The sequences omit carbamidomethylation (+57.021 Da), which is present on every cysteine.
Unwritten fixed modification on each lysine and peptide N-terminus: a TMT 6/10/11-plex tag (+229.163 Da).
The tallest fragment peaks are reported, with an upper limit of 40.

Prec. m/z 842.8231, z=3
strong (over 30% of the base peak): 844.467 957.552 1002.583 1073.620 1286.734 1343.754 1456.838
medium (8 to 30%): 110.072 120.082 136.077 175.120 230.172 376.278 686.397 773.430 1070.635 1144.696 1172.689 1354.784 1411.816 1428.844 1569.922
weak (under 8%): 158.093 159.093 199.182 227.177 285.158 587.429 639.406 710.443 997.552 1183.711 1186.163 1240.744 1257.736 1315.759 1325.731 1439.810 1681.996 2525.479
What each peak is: {"y1 +R": 175.120, "y8": 686.397, "y9 +S": 773.430, "y10 +A": 844.467, "y11 +L": 957.552, "y12 +L": 1070.635, "y13 +I": 1183.711, "y14 +G": 1240.744, "y15 +N": 1354.784, "b1 +K": 587.429, "b4 +WND": 1002.583, "b5 +A": 1073.620, "b6 +V": 1172.689, "b7 +N": 1286.734, "b8 +G": 1343.754, "b9 +I": 1456.838, "b10 +L": 1569.922, "y1-17": 158.093, "b8-18": 1325.731, "b9-17": 1439.810, "a6": 1144.696, "a8": 1315.759, "a9": 1428.844, "int(IL-28)": 199.182, "int(IL)": 227.177, "int(AVN)": 285.158, "imm. W": 159.093, "tag ion": 230.172}
Proposed sequence: KWNDAVNGILLASGGGALGVR
Chance of being right: 99%
Close rivals: -
Monoisotopic mass: 2525.4484 Da
Precursor error: -0.4 ppm
Backbone bonds with an ion: 12 of 20
From protein: Cobalamin biosynthesis protein CobD (cobD, A0A1U9UQY9)
Taxon: Cupriavidus necator
Order not shown by the fragments: W2-D4, G14-V20

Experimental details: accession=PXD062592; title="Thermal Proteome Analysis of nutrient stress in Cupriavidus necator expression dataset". Origin (species): Cupriavidus necator H16. Conditions of this sample: strain: H16; material: cells. The peptides result from digestion with trypsin. Mass spectrometer: Q Exactive. Multiply charged fragments may be listed at their singly charged m/z, since the data were charge-deconvoluted.